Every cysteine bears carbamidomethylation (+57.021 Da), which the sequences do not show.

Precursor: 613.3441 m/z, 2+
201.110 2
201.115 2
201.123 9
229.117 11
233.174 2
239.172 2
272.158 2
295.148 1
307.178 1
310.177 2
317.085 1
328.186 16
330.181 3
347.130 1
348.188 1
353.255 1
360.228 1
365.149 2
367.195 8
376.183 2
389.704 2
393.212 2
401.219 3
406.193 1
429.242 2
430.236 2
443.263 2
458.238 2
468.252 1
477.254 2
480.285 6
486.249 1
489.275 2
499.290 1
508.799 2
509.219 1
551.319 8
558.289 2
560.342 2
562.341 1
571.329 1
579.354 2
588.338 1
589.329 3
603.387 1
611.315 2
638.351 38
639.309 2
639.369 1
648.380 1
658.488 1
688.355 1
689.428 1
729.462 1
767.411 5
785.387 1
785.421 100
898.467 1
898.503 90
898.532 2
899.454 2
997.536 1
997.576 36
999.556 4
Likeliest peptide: DLVLFSALGYK (confidence 0.99)
PTMs: none | Elemental formula: C59H92N12O16 | Mass error: -1.4 ppm | Cleavages seen: 8 of 10 | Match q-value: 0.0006 | Source protein: H(2):CoB-CoM heterodisulfide,ferredoxin reductase subunit C (NEF87_001641, A0ABY6HPB4) | Protein positions: 49-59 | Organism: Candidatus Lokiarchaeum | Neutral mass: 1224.674 Da
Peak identities:
310.18 y2+
367.20 y3+
480.29 y4+
551.32 y5+
638.35 y6+
785.42 y7+
393.21 y7++
898.50 y8+
997.58 y9+
499.29 y9++
229.12 b2+
328.19 b3+
588.34 b5+
767.41 y7-H2O+
201.12 a2+
560.34 a5+
272.16 internal SAL
360.23 internal VLF

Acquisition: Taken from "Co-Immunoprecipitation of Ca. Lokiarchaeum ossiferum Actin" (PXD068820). Species: Candidatus Lokiarchaeum ossiferum. Conditions of this sample: material: formaldehyde-crosslinked cell lysate; treatment: IgG beads (control); extract: immunoprecipitation, on-bead digest. Proteolytic enzyme: trypsin. Instrument: timsTOF HT.